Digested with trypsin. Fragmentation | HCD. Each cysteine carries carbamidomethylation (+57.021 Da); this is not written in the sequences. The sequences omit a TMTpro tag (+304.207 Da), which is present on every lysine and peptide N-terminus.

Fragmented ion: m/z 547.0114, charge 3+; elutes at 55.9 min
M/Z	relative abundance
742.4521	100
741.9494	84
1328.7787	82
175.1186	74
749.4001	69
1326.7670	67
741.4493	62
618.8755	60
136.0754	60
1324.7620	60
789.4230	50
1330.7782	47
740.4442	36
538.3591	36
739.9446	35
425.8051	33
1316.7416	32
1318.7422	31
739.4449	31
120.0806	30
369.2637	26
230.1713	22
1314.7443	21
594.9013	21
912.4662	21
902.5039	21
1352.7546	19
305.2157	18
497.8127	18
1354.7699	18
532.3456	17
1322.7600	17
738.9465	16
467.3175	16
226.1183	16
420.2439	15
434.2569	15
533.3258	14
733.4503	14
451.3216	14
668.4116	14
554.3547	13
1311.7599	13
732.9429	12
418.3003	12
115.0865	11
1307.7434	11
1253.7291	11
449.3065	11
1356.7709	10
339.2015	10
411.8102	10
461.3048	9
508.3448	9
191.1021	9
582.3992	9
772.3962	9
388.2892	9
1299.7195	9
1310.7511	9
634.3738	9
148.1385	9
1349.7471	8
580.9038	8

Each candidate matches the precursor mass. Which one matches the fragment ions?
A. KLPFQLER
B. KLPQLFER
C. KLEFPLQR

Candidate B.

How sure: high, 99%
Peaks accounted for: imm(F) at 120.0806, y1 at 175.1186, y3^2 at 226.1183, whole tag at 305.2157, b1^2 at 369.2637, b2^2 at 425.8051, b4^2 at 538.3591, b5^2 at 594.9013, y6-NH3 at 772.3962, y6 at 789.4230, y7 at 902.5039